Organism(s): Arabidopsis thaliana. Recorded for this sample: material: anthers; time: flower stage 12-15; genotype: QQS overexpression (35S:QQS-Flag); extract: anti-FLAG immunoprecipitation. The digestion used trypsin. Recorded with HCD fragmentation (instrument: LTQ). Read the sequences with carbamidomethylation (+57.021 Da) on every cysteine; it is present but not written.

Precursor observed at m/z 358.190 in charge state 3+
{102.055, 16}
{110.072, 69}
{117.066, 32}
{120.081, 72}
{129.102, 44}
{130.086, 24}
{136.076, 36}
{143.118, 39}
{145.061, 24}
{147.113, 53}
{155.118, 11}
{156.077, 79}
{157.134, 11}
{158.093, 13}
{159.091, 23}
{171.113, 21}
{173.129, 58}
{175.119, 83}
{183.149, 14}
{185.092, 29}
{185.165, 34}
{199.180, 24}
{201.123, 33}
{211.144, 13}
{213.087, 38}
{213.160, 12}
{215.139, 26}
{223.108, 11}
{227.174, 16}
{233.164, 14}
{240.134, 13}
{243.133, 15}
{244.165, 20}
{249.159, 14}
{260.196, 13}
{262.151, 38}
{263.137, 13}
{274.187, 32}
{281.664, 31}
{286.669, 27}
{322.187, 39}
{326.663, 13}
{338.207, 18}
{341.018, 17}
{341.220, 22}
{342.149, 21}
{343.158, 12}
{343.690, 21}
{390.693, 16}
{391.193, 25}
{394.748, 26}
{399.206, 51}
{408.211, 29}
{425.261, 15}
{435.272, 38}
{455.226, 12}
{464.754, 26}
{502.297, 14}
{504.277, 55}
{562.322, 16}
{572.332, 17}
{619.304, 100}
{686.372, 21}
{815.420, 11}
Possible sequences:
1. GSLENHLFR (99%)
Modifications: none
Chemical formula: C47H73N15O14
Calculated monoisotopic mass: 1071.5461 Da
Cleavages seen: 7 of 8
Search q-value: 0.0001
Order not fixed by the main ion series: G1-S2
Peaks accounted for:
mz,ion
175.119,y1
120.081,imm(F)
110.072,imm(H)
399.206,y6-H2O++
322.187,y2
435.272,y3
117.066,a2
408.211,y6++
286.669,y4++
464.754,y7++
145.061,b2
686.372,y5
343.690,y5++
572.332,y4
102.055,imm(E)
158.093,y1-NH3
240.134,b3-H2O
815.420,y6